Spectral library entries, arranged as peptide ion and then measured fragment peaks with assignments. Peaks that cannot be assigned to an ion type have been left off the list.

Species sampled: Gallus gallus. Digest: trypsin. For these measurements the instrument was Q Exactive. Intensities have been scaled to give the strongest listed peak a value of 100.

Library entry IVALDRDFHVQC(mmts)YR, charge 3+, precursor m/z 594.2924
110.071	29	H immonium
120.081	17	F immonium
136.076	12	Y immonium
175.118	25	y1
213.156	16	b2
229.118	10	int LD
487.179	5	y3
499.720	4	y7²⁺
635.283	10	y9²⁺
692.795	4	y10²⁺
714.306	14	y5
749.337	14	y11²⁺
776.345	9	y12-NH3²⁺
784.858	100	y12²⁺
834.391	51	y13²⁺
851.361	4	y6
930.507	7	b8
998.430	7	y7
Conf.: secure

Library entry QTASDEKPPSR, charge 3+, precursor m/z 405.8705
167.082	5	int PS-H2O
171.098	1	y3-H2O²⁺
185.091	14	int PS
213.088	4	b2-NH3
228.632	27	y4²⁺
240.132	19	int EK-H2O
245.078	2	int DE
258.146	2	int EK
262.152	2	y2
274.104	2	int ASD
292.680	4	y5²⁺
332.109	2	int SDE
342.178	2	y3-NH3
348.195	7	y6-H2O²⁺
357.203	5	y6²⁺
359.204	24	y3
370.170	4	b4-H2O
399.867	4	precursor-H2O³⁺
414.714	6	y7²⁺
420.201	2	b8-H2O²⁺
456.257	100	y4
485.198	18	b5-H2O
493.749	14	y9²⁺
544.276	3	y10²⁺
584.353	7	y5
614.243	7	b6-H2O
713.396	4	y6
742.340	2	b7-H2O
828.422	3	y7
Conf.: secure